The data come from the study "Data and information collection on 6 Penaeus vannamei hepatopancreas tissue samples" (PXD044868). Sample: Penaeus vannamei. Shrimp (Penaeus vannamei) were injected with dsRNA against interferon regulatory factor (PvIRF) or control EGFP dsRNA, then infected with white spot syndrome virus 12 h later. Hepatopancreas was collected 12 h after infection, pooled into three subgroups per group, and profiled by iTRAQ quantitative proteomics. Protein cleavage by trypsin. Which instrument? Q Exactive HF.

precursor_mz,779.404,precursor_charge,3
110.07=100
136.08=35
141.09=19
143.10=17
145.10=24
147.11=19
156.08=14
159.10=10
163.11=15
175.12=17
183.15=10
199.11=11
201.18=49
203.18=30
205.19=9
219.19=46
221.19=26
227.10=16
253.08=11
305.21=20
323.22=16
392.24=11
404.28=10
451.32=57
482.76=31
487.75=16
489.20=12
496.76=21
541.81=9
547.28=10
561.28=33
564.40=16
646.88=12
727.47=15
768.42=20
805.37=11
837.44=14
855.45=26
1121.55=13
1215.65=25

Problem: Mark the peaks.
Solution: 451.32 -> y1 | 564.40 -> y2 | 727.47 -> y3 | 1215.65 -> y7 | 392.24 -> b1 | 768.42 -> b4 | 855.45 -> b5 | 496.76 -> b6^2 | 1121.55 -> b7 | 561.28 -> b7^2 | 805.37 -> b11^2 | 837.44 -> b5-H2O | 487.75 -> b6-H2O^2 | 199.11 -> internal-EP-CO | 227.10 -> internal-EP | 489.20 -> internal-PEFD | 110.07 -> imm. H | 136.08 -> imm. Y

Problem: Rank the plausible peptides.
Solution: [iTRAQ8plex]-STFQSHEPEFDYLK[iTRAQ8plex]
Certainty: very strong

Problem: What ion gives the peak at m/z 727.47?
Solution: The annotation at m/z 727.47 is y3, which stands for the last 3 residues (YLK), charge 1+.

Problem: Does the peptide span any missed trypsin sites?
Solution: No site was missed.